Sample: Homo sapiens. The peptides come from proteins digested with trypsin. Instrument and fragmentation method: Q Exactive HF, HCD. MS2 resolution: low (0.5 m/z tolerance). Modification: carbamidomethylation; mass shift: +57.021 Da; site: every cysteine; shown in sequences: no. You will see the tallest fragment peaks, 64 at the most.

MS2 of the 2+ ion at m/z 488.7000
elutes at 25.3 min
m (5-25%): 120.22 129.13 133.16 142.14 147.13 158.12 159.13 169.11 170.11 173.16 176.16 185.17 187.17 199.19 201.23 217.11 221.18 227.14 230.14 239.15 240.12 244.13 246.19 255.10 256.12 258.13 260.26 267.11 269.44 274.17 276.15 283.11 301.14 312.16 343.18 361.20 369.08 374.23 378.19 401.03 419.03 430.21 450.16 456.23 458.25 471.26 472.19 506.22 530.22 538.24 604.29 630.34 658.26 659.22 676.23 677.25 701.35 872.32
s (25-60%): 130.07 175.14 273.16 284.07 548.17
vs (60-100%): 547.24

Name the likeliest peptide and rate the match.
NWEPCDR
P(correct): 95%

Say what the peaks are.
158.12 is y1-17; 159.13 is imm. W; 175.14 is y1; 273.16 is a2; 283.11 is b2-18; 284.07 is b2-17; 301.14 is b2; 430.21 is b3; 450.16 is y3; 530.22 is y4-17; 547.24 is y4; 548.17 is y4 13C; 658.26 is y5-18; 676.23 is y5; 677.25 is y5 13C